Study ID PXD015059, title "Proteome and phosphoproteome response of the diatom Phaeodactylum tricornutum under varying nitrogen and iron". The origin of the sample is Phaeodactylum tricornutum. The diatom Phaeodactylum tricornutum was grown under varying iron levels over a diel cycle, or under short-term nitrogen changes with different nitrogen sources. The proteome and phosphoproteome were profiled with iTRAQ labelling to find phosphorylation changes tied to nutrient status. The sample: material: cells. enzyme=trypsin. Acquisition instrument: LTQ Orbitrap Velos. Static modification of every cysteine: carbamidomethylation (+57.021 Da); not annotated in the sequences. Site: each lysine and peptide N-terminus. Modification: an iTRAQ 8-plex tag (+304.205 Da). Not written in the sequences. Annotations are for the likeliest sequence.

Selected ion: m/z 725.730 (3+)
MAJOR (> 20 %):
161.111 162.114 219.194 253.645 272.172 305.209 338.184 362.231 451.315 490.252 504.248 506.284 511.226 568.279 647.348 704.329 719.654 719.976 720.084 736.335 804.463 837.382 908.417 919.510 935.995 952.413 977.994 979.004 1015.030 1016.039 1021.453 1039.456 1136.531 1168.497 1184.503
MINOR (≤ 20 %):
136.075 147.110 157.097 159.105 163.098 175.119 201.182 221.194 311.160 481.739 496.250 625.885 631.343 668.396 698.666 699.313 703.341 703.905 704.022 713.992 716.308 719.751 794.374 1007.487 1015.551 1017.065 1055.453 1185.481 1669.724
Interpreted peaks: y1 at 175.119, y2 at 338.184, y4 at 568.279, b6++ at 625.885, b9++ at 804.463, b11++ at 919.510, y7-NH3 at 908.417, Y immonium at 136.075
Leading candidate: NTANLKIEDTEYR
Probability correct: 90%
Also possible: none found
PTMs: only the fixed ones; Molecular formula: C80[13C]14H155N25[15N]2O31; Calculated mass: 2174.1793 Da; Matched intensity: 13%; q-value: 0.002; Protein match: Ribosomal protein S2 (rps2, A0A6G7IUY6); Position in protein: 28-40; Species: Phaeodactylum tricornutum; Neutral mass: 2174.168 Da; Stretches of unproven order: N1-K6, I7-D9, T10-E11